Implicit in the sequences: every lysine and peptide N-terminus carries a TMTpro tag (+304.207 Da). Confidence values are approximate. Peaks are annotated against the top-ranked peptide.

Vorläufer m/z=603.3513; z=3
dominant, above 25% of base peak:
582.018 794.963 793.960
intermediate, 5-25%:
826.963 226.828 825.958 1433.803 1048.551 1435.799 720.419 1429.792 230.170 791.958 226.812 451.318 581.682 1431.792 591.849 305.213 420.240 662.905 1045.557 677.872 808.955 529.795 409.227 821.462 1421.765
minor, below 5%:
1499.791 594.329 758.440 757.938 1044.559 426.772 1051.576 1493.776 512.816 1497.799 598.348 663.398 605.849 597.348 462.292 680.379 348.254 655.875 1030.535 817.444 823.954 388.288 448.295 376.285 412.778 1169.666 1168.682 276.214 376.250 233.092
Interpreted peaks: 451.318 [y1 +K]; 598.348 [y2 +M(+15.99)]; 420.240 [b1 +D]; 426.772 [b2^2 +K]; 462.292 [b3^2 +A]; 512.816 [b4^2 +T]; 605.849 [b6^2 +GE]; 663.398 [y3-CH4SO]; 720.419 [y4-CH4SO]; 821.462 [y5-CH4SO]; 582.018 [p-CH4SO^3]; 597.348 [p-H2O^3]; 305.213 [whole tag]
Candidate sequences:
* DKATGEM(+15.99)K 90%
Modified residues: oxidation on M7
Elemental formula: C59[13C]21H137N13[15N]6O24S
Theoretical neutral mass: 1807.0331 Da
Precursor error: -0.6 ppm
Bonds covered: 6 of 7
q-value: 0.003

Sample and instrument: Digestion was done with trypsin. Spectra from Orbitrap Fusion Lumos.